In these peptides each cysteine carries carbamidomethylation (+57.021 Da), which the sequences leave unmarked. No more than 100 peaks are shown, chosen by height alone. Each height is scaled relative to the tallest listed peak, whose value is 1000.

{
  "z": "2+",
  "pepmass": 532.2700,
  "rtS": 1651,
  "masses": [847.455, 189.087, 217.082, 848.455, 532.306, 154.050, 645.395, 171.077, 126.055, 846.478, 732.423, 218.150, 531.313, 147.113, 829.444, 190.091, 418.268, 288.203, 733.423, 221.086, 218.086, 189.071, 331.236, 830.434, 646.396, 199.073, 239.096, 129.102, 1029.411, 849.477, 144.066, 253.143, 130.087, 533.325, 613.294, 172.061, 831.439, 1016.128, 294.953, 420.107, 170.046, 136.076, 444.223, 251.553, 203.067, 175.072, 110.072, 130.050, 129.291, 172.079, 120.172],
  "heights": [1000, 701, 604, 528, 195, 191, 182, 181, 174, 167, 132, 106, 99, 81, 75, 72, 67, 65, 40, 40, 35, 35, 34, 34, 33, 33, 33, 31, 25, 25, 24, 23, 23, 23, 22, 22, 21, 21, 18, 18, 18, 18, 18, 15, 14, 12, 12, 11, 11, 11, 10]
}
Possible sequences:
* SEN(deam)SLNSIAK (prob. 90%)
Modified residues: deamidation on N3 | Formula: C43H74N12O19 | Mass error: +5.8 ppm | Protein: D-amino acid oxidase regulator (DAOA, P59103) | Observed mass: 1062.525 Da | Order taken from the database: S1-E2, L5-N6
Labelled peaks:
| m/z | ion |
|---|---|
| 129.102 | y(1)-H2O |
| 130.087 | y(1)-NH3 |
| 147.113 | y(1) |
| 175.072 | N(deam)S-CO internal |
| 189.087 | a(2) |
| 190.091 | a(2) iso1 |
| 199.073 | b(2)-H2O |
| 203.067 | N(deam)S internal |
| 217.082 | b(2) |
| 218.086 | b(2) iso1 |
| 218.150 | y(2) |
| 331.236 | y(3) |
| 418.268 | y(4) |
| 645.395 | y(6) |
| 646.396 | y(6) iso1 |
| 732.423 | y(7) |
| 733.423 | y(7) iso1 |
| 829.444 | y(8)-H2O |
| 830.434 | y(8)-NH3 |
| 831.439 | y(8)-NH3 iso1 |
| 847.455 | y(8) |
| 848.455 | y(8) iso1 |

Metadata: Biological source: Homo sapiens. Digestion: trypsin. Fragmentation method: HCD.